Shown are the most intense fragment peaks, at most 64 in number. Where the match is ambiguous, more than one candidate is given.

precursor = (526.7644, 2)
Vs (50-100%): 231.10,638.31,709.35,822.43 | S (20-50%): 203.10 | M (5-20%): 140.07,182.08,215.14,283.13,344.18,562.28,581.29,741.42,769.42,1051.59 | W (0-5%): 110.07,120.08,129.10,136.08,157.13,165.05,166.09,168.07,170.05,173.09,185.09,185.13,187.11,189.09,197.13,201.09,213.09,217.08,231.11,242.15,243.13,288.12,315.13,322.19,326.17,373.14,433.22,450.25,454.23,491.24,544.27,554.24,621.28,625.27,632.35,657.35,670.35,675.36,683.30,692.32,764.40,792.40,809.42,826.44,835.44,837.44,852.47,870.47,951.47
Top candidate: TEIAGMQRF (99%)
Formula: C45H73N13O14S
Share of listed intensity explained: 75%
From protein: Intermembrane lipid transfer protein VPS13B (VPS13B, Q7Z7G8)
Measured neutral mass: 1051.514 Da
Peak annotations:
120.08 → F immonium
157.13 → int(IA-CO)
166.09 → y1+
185.13 → int(IA)
203.10 → a2+
213.09 → b2-H2O+
215.14 → int(EI-CO)
231.10 → b2+
242.15 → int(IAG)
243.13 → int(EI)
322.19 → y2+
326.17 → b3-H2O+
344.18 → b3+
433.22 → y3-NH3+
450.25 → y3+
454.23 → b5-H2O+
581.29 → y4+
621.28 → y5-NH3+
638.31 → y5+
692.32 → y6-NH3+
709.35 → y6+
822.43 → y7+
951.47 → y8+

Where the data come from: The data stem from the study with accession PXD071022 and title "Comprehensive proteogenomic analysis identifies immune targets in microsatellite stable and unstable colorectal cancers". The sample derives from Homo sapiens. Sample details: material: primary tumor tissue (sigmoid colon); clinical group: colon adenocarcinoma; extract: HLA class I peptides (W6/32 immunoprecipitation). Keep in mind that nobody digested this sample with a protease before measuring it. Spectra from Orbitrap Ascend.